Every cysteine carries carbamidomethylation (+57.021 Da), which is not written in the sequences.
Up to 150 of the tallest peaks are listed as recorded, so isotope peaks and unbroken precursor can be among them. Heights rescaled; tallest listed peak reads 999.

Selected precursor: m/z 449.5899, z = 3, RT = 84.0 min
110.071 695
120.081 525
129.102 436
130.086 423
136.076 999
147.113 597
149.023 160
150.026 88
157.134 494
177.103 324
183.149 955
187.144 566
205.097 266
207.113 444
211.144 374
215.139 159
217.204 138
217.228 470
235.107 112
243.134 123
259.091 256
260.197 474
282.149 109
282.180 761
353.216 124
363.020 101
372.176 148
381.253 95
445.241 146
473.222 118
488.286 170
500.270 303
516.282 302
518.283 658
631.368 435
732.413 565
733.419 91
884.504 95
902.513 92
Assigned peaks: y1 (147.113), y2 (260.197), y4 (518.283), y5 (631.368), y6 (732.413), y8 (902.513), b2 (235.107), b4 (445.241), b5 (516.282), y1-H2O (129.102), y1-NH3 (130.086), y4-H2O (500.270), y8-H2O (884.504), a2 (207.113), a5 (488.286), int(PI-CO) (183.149), int(TI-CO) (187.144), int(PI) (211.144), int(TI) (215.139), int(IE) (243.134), int(EE) (259.091), int(API) (282.180), int(APIA) (353.216), int(IEE) (372.176), int(TIEE) (473.222), immonium Y (136.076), y6 iso1 (733.419)
Possible peptides:
1. YAPIAVTIEELK	0.99
Elemental formula: C63H103N13O19
Precursor mass error: -1.1 ppm
Explained intensity: 74%
Bond coverage: 8 of 11

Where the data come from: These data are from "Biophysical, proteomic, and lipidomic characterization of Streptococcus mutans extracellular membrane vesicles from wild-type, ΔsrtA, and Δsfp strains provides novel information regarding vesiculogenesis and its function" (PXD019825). The specimen is from Streptococcus mutans serotype C. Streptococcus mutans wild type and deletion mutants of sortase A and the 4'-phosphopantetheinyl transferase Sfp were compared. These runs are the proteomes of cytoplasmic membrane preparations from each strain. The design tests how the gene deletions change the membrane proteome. Experimental condition: material: cytoplasmic membrane; medium: Terleckyj defined medium; genotype: sfp deletion. Proteolytic enzyme: trypsin. The measurements were made on Q Exactive HF.